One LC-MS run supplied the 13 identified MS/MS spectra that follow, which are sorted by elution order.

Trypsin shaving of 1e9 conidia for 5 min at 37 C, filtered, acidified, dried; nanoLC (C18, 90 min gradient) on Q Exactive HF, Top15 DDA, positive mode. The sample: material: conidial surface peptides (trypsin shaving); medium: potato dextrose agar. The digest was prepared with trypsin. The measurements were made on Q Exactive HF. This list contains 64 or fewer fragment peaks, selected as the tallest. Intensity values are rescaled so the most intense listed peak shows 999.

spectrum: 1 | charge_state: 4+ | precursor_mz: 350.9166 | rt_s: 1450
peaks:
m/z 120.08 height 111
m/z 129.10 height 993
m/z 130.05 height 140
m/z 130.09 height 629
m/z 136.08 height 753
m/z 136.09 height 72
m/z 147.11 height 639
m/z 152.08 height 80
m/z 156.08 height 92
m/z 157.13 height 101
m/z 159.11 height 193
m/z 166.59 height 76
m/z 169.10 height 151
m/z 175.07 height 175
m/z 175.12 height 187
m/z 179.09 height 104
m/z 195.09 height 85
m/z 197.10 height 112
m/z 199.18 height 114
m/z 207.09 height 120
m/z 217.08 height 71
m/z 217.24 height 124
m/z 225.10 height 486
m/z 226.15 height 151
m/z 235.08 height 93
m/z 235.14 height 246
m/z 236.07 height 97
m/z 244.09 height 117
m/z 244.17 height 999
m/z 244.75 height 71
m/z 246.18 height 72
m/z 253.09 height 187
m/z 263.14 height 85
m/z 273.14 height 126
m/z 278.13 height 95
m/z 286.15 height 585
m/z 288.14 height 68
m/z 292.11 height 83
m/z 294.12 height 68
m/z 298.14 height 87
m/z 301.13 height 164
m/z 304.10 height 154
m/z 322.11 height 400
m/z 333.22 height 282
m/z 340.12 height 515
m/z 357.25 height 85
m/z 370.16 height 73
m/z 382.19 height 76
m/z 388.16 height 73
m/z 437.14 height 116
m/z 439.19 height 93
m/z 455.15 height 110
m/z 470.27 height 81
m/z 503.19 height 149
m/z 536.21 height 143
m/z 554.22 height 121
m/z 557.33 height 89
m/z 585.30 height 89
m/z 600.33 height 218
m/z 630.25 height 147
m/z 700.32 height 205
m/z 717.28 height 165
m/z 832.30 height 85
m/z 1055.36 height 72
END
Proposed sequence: VDSHYVDDHSVK 99%
Elemental formula: C60H89N17O22
Share of listed intensity explained: 41%
Backbone bonds with an ion: 7 of 11
Ions assigned: y1 = 147.11, y2 = 246.18, y3 = 333.22, y4 = 470.27, y5 = 585.30, y6 = 700.32, b4 = 439.19, y1-H2O = 129.10, y1-NH3 = 130.09, DSH-H2O internal = 322.11, DSH internal = 340.12, SHY internal = 388.16, DDHS internal = 455.15, DSHY internal = 503.19, imm(Y) = 136.08

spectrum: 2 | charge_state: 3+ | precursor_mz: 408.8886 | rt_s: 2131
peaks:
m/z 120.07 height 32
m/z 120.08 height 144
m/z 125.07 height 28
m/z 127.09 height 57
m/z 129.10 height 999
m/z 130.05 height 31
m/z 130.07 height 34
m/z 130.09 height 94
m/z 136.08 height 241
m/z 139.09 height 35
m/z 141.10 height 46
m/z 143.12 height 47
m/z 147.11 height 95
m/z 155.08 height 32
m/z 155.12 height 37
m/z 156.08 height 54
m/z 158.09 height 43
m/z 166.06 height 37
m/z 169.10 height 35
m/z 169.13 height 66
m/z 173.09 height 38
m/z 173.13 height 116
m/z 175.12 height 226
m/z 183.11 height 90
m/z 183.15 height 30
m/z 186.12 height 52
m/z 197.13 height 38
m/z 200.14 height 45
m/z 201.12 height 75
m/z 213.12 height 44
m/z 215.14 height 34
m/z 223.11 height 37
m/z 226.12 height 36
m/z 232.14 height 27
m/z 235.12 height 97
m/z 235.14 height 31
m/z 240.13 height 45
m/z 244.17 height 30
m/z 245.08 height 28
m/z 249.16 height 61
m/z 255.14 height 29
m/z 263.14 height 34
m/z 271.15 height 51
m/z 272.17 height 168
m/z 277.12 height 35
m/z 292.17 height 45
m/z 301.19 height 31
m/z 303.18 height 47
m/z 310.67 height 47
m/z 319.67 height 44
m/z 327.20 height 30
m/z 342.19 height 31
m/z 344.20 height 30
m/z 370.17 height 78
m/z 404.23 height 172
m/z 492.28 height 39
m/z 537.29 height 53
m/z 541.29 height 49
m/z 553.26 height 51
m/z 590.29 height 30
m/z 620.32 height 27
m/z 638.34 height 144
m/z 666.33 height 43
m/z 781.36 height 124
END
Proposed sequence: NPVYIPHTAGR 99%
Elemental formula: C55H85N17O15
Share of listed intensity explained: 23%
Backbone bonds with an ion: 6 of 10
Ions assigned: y1 = 175.12, y2 = 232.14, y3 = 303.18, y4 = 404.23, y5 = 541.29, y5++ = 271.15, y6 = 638.34, y6++ = 319.67, y1-NH3 = 158.09, y6-H2O = 620.32, y6-H2O++ = 310.67, imm(Y) = 136.08

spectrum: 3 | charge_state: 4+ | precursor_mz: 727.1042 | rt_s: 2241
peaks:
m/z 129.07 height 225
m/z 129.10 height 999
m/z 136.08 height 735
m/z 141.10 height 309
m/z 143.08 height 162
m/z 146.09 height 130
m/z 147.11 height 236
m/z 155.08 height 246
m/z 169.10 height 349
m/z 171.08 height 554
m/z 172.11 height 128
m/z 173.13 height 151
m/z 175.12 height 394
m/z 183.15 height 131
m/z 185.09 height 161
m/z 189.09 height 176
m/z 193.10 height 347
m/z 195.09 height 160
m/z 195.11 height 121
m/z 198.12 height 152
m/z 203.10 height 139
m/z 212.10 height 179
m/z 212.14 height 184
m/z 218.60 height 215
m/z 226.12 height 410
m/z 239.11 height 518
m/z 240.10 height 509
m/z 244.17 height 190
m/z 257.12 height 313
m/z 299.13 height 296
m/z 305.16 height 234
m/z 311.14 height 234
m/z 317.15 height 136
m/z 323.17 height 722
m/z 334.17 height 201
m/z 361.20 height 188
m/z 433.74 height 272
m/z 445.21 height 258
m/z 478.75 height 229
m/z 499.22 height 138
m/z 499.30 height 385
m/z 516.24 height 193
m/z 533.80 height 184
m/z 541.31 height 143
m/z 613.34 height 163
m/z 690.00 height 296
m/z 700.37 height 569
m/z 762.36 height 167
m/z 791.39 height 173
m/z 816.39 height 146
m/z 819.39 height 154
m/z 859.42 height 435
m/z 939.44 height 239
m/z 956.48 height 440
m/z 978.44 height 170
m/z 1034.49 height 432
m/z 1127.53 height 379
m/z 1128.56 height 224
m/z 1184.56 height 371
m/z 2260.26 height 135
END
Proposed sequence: STQQAPPQPPVHSQTHGPSQDSNPLNR 90%
Elemental formula: C121H189N41O43
Share of listed intensity explained: 33%
Backbone bonds with an ion: 12 of 26
Ions assigned: y1 = 175.12, y4 = 499.30, y5 = 613.34, y6 = 700.37, y10 = 1127.53, y11 = 1184.56, y15++ = 819.39, y19++ = 1034.49, y19+++ = 690.00, b2 = 189.09, b3 = 317.15, b4 = 445.21, b5 = 516.24, b2-H2O = 171.08, b3-H2O = 299.13, b5-NH3 = 499.22, PPQ internal = 323.17

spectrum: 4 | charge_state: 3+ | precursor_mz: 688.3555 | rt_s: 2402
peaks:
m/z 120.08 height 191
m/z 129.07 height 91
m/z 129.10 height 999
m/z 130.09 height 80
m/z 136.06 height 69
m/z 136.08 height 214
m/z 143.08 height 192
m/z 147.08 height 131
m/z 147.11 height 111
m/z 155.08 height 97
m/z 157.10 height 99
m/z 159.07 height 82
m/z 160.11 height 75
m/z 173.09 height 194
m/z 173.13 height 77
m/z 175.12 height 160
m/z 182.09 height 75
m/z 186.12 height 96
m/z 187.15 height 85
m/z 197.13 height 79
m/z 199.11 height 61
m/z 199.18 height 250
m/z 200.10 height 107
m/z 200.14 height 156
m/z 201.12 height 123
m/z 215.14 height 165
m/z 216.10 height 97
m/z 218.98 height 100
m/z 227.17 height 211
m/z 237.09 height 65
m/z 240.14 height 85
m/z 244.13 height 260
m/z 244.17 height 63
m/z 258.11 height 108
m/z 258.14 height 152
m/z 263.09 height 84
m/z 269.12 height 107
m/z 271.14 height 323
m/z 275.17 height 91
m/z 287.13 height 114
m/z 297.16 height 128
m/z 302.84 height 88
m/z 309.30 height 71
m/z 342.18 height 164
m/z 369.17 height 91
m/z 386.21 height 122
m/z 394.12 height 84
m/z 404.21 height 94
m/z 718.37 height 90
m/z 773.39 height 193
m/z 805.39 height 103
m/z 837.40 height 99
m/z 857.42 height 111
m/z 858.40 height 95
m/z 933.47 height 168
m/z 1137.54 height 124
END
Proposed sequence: AAQAATNIGKGFGASGASVEQK 90%
Elemental formula: C87H143N27O31
Share of listed intensity explained: 46%
Backbone bonds with an ion: 10 of 21
Ions assigned: y1 = 147.11, y2 = 275.17, y3 = 404.21, y7 = 718.37, y8 = 805.39, y10 = 933.47, y12 = 1137.54, b2 = 143.08, b3 = 271.14, b4 = 342.18, y1-H2O = 129.10, y1-NH3 = 130.09, y2-NH3 = 258.14, y3-H2O = 386.21, GAS internal = 216.10, AAT internal = 244.13, ATN-H2O internal = 269.12, ATN internal = 287.13, imm(F) = 120.08

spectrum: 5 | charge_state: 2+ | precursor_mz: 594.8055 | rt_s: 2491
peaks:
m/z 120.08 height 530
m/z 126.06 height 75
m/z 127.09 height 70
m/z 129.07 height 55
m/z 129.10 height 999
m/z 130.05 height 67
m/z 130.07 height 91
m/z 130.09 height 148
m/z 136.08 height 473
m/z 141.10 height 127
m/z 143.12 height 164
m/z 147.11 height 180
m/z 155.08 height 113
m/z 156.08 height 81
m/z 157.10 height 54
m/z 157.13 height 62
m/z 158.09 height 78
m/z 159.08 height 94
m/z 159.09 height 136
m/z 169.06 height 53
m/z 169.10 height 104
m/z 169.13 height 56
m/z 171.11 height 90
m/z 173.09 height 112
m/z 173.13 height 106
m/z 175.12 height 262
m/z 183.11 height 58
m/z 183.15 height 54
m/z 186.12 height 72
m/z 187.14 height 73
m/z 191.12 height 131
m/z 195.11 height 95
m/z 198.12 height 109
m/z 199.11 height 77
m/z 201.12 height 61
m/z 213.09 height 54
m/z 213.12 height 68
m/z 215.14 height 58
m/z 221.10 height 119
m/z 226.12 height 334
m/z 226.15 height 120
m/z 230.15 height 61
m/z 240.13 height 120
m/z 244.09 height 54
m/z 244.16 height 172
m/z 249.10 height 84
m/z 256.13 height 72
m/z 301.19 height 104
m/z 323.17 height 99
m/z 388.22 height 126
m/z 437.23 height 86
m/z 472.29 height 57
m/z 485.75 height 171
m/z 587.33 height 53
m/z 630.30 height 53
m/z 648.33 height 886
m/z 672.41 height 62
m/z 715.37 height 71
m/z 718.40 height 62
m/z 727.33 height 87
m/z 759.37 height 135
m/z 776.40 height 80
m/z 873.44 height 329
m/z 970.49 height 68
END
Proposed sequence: FAPPQPYSGPK 99%
Elemental formula: C57H81N13O15
Share of listed intensity explained: 65%
Backbone bonds with an ion: 8 of 10
Ions assigned: y1 = 147.11, y2 = 244.16, y3 = 301.19, y4 = 388.22, y6 = 648.33, y7 = 776.40, y8 = 873.44, y8++ = 437.23, y9 = 970.49, y9++ = 485.75, y1-H2O = 129.10, y1-NH3 = 130.09, y2-H2O = 226.15, y7-NH3 = 759.37, a2 = 191.12, GP-CO internal = 127.09, AP-CO internal = 141.10, GP internal = 155.08, AP internal = 169.10, PP internal = 195.11, PQ-CO internal = 198.12, PQ internal = 226.12, PPQ internal = 323.17, imm(F) = 120.08, imm(Y) = 136.08

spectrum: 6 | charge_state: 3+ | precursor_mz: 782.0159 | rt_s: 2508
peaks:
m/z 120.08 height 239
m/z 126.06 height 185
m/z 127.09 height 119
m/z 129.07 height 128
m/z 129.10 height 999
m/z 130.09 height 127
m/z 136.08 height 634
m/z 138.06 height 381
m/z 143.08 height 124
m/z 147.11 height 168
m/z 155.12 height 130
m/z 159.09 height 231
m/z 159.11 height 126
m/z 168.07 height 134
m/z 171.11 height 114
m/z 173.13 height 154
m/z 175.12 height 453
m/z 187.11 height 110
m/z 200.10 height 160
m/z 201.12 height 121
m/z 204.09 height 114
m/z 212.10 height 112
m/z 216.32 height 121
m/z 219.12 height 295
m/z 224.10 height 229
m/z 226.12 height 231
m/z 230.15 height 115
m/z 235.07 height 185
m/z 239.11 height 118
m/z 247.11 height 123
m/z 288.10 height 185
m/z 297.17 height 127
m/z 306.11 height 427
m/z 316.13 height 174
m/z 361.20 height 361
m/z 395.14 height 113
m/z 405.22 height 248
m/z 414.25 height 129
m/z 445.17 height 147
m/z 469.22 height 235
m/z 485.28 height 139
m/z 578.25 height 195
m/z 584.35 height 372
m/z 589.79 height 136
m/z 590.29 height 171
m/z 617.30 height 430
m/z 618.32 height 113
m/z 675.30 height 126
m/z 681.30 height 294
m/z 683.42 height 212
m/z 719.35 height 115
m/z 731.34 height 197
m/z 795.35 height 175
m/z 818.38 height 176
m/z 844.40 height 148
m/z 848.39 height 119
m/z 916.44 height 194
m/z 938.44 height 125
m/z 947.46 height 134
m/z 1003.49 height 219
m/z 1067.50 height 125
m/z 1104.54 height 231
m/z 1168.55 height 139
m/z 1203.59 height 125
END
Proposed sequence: ASM(+15.99)VWEEAQQTSGKNPDFM(+15.99)R 90%
Elemental formula: C98H150N28O35S2
Share of listed intensity explained: 28%
Backbone bonds with an ion: 7 of 19
Ions assigned: y1 = 175.12, y3 = 469.22, y5 = 681.30, y6 = 795.35, y9 = 1067.50, y10 = 1168.55, b3 = 306.11, y3-CH4SO = 405.22, y5-CH4SO = 617.30, y6-CH4SO = 731.34, y9-CH4SO = 1003.49, b3-H2O = 288.10, imm(F) = 120.08, imm(W) = 159.09

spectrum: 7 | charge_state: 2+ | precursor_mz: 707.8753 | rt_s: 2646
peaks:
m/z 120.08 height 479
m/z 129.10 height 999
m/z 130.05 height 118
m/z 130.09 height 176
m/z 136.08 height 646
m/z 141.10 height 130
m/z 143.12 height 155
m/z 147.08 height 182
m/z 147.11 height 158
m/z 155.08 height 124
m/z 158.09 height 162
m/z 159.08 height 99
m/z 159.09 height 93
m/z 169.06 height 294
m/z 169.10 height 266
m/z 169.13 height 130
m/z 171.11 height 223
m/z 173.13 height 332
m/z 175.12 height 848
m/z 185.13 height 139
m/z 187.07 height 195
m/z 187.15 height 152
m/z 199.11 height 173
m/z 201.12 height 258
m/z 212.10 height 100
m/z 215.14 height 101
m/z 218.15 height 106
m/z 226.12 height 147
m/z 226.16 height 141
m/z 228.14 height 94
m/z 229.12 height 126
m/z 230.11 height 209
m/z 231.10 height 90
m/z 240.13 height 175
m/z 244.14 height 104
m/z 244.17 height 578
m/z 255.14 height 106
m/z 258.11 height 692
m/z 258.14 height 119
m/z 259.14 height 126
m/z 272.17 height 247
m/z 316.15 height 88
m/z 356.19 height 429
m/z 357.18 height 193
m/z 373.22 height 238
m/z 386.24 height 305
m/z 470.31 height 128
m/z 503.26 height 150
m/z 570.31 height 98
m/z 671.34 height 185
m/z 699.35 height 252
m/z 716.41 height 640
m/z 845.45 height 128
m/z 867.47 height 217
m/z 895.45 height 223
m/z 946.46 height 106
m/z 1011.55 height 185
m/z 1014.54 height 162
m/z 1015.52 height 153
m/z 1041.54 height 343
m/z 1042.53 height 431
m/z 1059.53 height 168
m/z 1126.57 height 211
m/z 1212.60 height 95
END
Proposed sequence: (+42.01)-SGAVGREPVFPTR 99%
Elemental formula: C62H99N19O19
Share of listed intensity explained: 51%
Backbone bonds with an ion: 9 of 12
Ions assigned: y1 = 175.12, y3 = 373.22, y6 = 716.41, y7 = 845.45, b1 = 130.05, b2 = 187.07, b3 = 258.11, b4 = 357.18, b6 = 570.31, b7 = 699.35, b9 = 895.45, b10 = 1042.53, y1-NH3 = 158.09, y2-NH3 = 259.14, y3-NH3 = 356.19, y4-NH3 = 503.26, y9-NH3 = 1041.54, b2-H2O = 169.06, a2 = 159.08, a3 = 230.11, a7 = 671.34, a9 = 867.47, a10 = 1014.54, AV-CO internal = 143.12, AV internal = 171.11, PT internal = 199.11, GAV internal = 228.14, imm(F) = 120.08

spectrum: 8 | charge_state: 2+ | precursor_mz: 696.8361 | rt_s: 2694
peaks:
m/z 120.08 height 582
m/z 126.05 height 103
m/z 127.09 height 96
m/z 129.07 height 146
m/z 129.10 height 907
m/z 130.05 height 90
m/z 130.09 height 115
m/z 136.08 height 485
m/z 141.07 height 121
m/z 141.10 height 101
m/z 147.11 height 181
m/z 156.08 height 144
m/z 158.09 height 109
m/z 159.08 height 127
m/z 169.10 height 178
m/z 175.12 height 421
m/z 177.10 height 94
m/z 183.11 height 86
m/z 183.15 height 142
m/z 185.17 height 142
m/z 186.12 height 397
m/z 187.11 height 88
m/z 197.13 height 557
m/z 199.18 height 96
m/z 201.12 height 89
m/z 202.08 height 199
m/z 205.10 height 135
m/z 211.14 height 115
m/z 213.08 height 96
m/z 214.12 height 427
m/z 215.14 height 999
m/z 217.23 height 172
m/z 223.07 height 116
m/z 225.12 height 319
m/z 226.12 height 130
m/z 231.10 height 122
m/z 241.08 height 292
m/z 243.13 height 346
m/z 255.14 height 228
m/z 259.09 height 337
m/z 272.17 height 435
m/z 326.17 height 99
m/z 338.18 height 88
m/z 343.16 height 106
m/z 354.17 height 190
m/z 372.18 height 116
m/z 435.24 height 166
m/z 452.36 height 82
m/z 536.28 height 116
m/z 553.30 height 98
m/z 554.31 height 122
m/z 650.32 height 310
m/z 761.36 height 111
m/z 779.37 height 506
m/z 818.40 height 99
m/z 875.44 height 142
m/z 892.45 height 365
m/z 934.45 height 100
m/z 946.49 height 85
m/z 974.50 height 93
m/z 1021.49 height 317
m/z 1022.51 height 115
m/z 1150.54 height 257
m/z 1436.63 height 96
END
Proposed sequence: ELEELENTYPR 99%
Elemental formula: C60H93N15O23
Share of listed intensity explained: 47%
Backbone bonds with an ion: 9 of 10
Ions assigned: y1 = 175.12, y2 = 272.17, y3 = 435.24, y4 = 536.28, y5 = 650.32, y6 = 779.37, y7 = 892.45, y8 = 1021.49, y9 = 1150.54, b2 = 243.13, b3 = 372.18, y1-NH3 = 158.09, y2-NH3 = 255.14, y6-H2O = 761.36, b2-H2O = 225.12, b3-H2O = 354.17, a2 = 215.14, EE-CO internal = 231.10, EE-H2O internal = 241.08, EE internal = 259.09, imm(Y) = 136.08

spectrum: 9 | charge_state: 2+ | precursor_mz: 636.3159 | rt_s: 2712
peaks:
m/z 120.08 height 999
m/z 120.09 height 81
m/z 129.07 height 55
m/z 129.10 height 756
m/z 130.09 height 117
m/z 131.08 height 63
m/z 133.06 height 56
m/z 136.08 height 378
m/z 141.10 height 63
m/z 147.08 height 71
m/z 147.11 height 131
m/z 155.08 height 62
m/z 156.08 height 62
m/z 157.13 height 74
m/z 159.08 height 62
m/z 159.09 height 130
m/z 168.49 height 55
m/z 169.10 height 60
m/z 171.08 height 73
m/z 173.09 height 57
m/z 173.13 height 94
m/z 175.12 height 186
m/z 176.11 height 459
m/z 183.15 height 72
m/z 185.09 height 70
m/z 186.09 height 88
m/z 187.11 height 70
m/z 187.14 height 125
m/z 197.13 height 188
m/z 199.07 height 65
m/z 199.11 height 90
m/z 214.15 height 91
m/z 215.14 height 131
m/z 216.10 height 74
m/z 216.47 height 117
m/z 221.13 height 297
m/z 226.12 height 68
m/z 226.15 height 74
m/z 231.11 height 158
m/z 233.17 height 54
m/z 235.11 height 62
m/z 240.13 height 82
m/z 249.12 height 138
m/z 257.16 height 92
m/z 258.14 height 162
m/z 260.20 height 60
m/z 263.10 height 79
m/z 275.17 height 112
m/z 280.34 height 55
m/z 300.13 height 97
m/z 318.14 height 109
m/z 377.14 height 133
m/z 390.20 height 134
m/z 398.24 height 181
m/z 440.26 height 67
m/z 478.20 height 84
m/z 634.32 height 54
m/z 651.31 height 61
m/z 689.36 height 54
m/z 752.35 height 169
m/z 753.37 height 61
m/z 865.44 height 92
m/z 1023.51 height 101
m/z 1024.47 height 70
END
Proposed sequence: FTSALTNFDQK 99%
Elemental formula: C57H86N14O19
Share of listed intensity explained: 46%
Backbone bonds with an ion: 7 of 10
Ions assigned: y1 = 147.11, y2 = 275.17, y3 = 390.20, y5 = 651.31, y6 = 752.35, y7 = 865.44, y9 = 1023.51, b2 = 249.12, y1-H2O = 129.10, y1-NH3 = 130.09, y2-H2O = 257.16, y2-NH3 = 258.14, b2-H2O = 231.11, b3-H2O = 318.14, a2 = 221.13, NFD internal = 377.14, TNFD internal = 478.20, imm(F) = 120.08

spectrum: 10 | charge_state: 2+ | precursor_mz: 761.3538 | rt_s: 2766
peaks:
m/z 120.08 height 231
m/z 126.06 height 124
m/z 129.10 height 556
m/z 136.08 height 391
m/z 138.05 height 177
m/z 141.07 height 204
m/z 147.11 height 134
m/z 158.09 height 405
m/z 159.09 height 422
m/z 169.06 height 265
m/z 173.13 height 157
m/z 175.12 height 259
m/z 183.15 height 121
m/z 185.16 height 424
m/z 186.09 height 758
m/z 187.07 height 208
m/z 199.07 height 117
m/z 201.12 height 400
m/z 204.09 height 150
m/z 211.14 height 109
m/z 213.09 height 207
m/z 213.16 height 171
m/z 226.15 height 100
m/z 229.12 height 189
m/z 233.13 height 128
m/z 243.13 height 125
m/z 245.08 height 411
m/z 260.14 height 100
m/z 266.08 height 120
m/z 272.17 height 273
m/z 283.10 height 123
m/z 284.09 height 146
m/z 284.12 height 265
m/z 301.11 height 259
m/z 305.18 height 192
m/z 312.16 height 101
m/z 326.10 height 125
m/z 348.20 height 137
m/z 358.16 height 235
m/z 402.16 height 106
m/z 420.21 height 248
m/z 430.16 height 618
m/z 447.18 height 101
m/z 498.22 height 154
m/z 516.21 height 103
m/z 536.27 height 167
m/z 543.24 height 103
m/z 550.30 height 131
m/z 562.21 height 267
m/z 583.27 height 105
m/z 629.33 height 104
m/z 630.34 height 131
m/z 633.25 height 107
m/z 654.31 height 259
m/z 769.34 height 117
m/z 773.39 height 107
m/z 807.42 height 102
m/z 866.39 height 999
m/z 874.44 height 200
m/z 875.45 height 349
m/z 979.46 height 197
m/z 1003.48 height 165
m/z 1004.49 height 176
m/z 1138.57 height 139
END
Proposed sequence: NADEIIPDAYDASK 99%
Elemental formula: C65H100N16O26
Share of listed intensity explained: 47%
Backbone bonds with an ion: 11 of 13
Ions assigned: y1 = 147.11, y3 = 305.18, y4 = 420.21, y5 = 583.27, y6 = 654.31, y7 = 769.34, y8 = 866.39, y9 = 979.46, b2 = 186.09, b3 = 301.11, b4 = 430.16, b5 = 543.24, y1-H2O = 129.10, b2-NH3 = 169.06, b3-H2O = 283.10, b3-NH3 = 284.09, a2 = 158.09, PDA internal = 284.12, DEI internal = 358.16, PDAYD internal = 562.21, PDAYDA internal = 633.25, imm(Y) = 136.08
Probable co-eluting peptide: IVGDPYASAISASGSK/2 at m/z 761.89, with b2 = 213.16, y6 = 536.27, y9 = 807.42, b9 = 874.44, y12 = 1138.57

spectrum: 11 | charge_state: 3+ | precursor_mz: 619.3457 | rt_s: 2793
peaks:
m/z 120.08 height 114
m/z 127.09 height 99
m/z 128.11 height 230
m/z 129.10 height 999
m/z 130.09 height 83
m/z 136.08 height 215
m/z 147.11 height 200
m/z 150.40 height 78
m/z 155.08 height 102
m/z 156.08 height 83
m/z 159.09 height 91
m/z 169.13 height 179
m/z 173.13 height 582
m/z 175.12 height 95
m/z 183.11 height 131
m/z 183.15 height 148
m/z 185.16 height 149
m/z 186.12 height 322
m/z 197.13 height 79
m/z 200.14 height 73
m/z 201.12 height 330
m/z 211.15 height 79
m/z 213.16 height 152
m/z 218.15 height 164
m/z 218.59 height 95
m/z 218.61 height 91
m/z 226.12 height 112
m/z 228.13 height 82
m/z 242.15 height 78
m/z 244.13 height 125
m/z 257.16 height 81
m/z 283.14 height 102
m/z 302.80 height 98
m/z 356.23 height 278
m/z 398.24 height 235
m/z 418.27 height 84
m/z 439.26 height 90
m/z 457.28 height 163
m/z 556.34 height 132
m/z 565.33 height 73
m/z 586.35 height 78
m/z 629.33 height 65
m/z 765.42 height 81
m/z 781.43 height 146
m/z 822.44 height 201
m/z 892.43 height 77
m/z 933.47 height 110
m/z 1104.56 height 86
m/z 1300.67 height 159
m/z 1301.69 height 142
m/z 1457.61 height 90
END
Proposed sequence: VTAGKVPVGPQGAEFTVAK 99%
Elemental formula: C84H138N22O25
Share of listed intensity explained: 54%
Backbone bonds with an ion: 10 of 18
Ions assigned: y1 = 147.11, y2 = 218.15, y4 = 418.27, y5 = 565.33, y7 = 765.42, y8 = 822.44, y11 = 1104.56, y13 = 1300.67, b2 = 201.12, b5 = 457.28, b6 = 556.34, y1-H2O = 129.10, y1-NH3 = 130.09, y2-H2O = 200.14, y9-NH3 = 933.47, b2-H2O = 183.11, b5-H2O = 439.26, a2 = 173.13, AGK internal = 257.16, GPQ internal = 283.14, AGKV internal = 356.23, imm(F) = 120.08

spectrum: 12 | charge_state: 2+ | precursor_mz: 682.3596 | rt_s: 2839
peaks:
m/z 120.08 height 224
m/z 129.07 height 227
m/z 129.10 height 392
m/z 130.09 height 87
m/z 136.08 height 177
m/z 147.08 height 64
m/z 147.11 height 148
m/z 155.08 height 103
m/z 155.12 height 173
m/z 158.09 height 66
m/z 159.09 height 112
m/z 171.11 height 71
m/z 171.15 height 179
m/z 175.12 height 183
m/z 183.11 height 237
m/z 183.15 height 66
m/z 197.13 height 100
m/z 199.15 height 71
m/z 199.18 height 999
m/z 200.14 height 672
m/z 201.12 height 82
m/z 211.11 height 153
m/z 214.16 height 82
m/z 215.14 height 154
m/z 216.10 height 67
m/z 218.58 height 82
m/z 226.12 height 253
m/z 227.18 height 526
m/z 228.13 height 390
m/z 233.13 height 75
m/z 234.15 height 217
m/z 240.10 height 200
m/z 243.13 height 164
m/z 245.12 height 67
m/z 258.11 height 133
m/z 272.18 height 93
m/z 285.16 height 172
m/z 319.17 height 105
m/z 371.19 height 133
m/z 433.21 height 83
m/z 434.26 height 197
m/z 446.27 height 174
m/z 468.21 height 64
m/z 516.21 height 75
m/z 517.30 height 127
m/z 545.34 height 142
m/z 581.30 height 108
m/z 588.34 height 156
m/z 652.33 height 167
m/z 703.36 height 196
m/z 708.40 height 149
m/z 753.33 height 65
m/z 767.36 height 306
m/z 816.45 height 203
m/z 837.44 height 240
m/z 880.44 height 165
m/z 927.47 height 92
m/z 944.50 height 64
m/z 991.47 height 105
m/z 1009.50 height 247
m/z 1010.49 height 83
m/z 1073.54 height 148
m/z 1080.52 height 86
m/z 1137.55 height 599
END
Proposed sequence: ILEQLDAM(+15.99)SLSK 99%
Elemental formula: C58H102N14O21S
Share of listed intensity explained: 42%
Backbone bonds with an ion: 8 of 11
Ions assigned: y1 = 147.11, y2 = 234.15, y4 = 434.26, y5 = 581.30, y6 = 652.33, y7 = 767.36, y8 = 880.44, y10 = 1137.55, b2 = 227.18, y1-H2O = 129.10, y1-NH3 = 130.09, y5-CH4SO = 517.30, y6-CH4SO = 588.34, y7-CH4SO = 703.36, y8-CH4SO = 816.45, y9-CH4SO = 944.50, y9-NH3 = 991.47, a2 = 199.18, LEQ internal = 371.19
Probable co-eluting peptide: NLGAGDEYVALSR/2 at m/z 682.84, with y1 = 175.12, b2 = 228.13, b3 = 285.16, y4 = 446.27, y5 = 545.34, y6 = 708.40, y7 = 837.44, y9 = 1009.50

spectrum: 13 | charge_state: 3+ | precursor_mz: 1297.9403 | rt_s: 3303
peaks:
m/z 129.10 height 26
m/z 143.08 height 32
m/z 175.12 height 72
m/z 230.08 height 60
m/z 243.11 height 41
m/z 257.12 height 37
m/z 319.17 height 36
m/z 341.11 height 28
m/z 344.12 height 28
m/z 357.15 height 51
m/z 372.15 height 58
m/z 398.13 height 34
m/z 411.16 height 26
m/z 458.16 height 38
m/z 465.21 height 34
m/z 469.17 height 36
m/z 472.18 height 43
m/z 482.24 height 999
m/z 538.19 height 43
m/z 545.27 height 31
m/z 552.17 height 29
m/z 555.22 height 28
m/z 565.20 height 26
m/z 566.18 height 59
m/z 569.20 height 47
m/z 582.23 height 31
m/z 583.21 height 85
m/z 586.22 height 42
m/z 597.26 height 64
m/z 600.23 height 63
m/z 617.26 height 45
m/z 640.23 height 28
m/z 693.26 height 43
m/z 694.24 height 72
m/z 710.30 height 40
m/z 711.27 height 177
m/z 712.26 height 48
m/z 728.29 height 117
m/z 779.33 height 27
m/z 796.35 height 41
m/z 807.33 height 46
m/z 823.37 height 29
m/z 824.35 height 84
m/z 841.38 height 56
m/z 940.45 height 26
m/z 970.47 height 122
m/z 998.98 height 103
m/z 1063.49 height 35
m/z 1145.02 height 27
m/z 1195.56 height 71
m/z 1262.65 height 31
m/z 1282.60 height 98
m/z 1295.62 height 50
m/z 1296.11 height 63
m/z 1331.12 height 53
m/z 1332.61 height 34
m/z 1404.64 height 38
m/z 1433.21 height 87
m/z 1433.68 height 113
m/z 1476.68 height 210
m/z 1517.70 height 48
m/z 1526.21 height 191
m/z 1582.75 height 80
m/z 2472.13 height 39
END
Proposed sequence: AANDGGNQIVSGFATVTYEGGQTSQRPSQPYIDYGSR 99%
Elemental formula: C166H251N49O60
Share of listed intensity explained: 75%
Backbone bonds with an ion: 20 of 36
Ions assigned: y1 = 175.12, y3 = 319.17, y4 = 482.24, y5 = 597.26, y8 = 970.47, y11 = 1282.60, y18++ = 998.98, y19++ = 1063.49, y20++ = 1145.02, y21++ = 1195.56, y23++ = 1295.62, y24++ = 1331.12, y25++ = 1404.64, y27++ = 1476.68, y28++ = 1526.21, y29++ = 1582.75, b2 = 143.08, b3 = 257.12, b4 = 372.15, b7 = 600.23, b8 = 728.29, b9 = 841.38, b10 = 940.45, y4-NH3 = 465.21, y22-NH3 = 2472.13, y28-NH3++ = 1517.70, b5-H2O = 411.16, b6-NH3 = 469.17, b7-H2O = 582.23, b7-NH3 = 583.21, b8-H2O = 710.30, b8-NH3 = 711.27, b9-H2O = 823.37, b9-NH3 = 824.35, ND internal = 230.08, NQ internal = 243.11, NDGG internal = 344.12, GGNQ internal = 357.15